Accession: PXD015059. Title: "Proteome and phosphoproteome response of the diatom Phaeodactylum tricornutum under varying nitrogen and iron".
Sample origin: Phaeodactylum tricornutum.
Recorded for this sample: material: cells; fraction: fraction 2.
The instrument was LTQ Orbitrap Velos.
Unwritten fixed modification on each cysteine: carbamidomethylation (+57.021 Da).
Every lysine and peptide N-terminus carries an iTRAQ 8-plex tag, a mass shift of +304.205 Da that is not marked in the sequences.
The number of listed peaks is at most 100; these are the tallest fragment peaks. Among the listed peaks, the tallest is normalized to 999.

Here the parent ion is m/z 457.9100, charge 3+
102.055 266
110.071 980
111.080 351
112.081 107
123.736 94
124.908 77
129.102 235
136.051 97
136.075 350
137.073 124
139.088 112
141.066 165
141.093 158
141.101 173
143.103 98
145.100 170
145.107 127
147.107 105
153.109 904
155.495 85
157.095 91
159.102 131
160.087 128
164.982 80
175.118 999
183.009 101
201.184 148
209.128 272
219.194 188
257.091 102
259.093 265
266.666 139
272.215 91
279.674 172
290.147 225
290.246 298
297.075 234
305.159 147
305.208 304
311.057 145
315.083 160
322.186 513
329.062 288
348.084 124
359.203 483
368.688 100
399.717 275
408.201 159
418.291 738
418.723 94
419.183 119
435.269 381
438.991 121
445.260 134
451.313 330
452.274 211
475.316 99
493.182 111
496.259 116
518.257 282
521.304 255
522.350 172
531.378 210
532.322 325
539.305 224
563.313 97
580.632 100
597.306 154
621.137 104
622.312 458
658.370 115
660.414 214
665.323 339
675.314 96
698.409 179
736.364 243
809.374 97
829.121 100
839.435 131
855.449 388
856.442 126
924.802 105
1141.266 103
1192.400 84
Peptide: FSPAFVEDR
Match confidence: almost certain
Modifications: only the fixed ones
Elemental formula: C56[13C]7H94N15[15N]O18
Calculated monoisotopic mass: 1370.7137 Da
Intensity explained: 20%
Measured neutral mass: 1370.708 Da
Peak assignments: y1 175.12, y5 665.32, tag ion 305.21, y4 518.26, imm(E) 102.06, b2-H2O 521.30, y6 736.36, y2 290.15, b2 539.31, b1 452.27, y7-H2O++ 408.20, y3 419.18, y6++ 368.69